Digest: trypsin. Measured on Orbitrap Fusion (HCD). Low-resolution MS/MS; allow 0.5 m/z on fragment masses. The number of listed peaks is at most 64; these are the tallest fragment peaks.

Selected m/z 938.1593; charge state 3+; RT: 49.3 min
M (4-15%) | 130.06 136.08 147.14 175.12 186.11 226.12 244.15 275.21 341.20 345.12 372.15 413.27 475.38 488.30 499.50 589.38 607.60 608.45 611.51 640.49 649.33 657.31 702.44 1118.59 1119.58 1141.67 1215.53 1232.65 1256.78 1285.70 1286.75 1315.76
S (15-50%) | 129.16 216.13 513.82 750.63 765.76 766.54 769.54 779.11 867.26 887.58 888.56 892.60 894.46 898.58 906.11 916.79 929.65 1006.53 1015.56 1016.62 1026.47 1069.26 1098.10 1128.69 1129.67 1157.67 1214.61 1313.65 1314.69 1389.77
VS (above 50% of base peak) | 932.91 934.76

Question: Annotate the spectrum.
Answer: y1 (147.14); y2 (275.21); y4 (475.38); y5 (589.38); y6 (702.44); y8 (887.58); y9 (1015.56); y10 (1128.69); y11 (1256.78); y13++ (750.63); b5 (640.49); b6 (769.54); b7 (898.58); b8 (1026.47); b8++ (513.82); b9 (1157.67); b10 (1214.61); b11 (1313.65); b11++ (657.31); b13++ (779.11); y1-H2O (129.16); y8 M+1 (888.56); y9 M+1 (1016.62); y10 M+1 (1129.67); b10 M+1 (1215.53); b11 M+1 (1314.69)

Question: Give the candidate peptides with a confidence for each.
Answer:
- LQRELEEQMGVNEQLQGQLNSLKK | very strong

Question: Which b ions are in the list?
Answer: b5, b6, b7, b8, b9, b10, b11 and b13.

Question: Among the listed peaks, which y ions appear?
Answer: y1, y2, y4, y5, y6, y8, y9, y10, y11 and y13.

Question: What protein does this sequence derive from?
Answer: Cingulin-like protein 1 (Cgnl1, Q6AW69), residues 1228 to 1251.

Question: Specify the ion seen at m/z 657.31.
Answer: The signal at m/z 657.31 is annotated b11++: the first 11 residues (LQRELEEQMGV), charge 2+.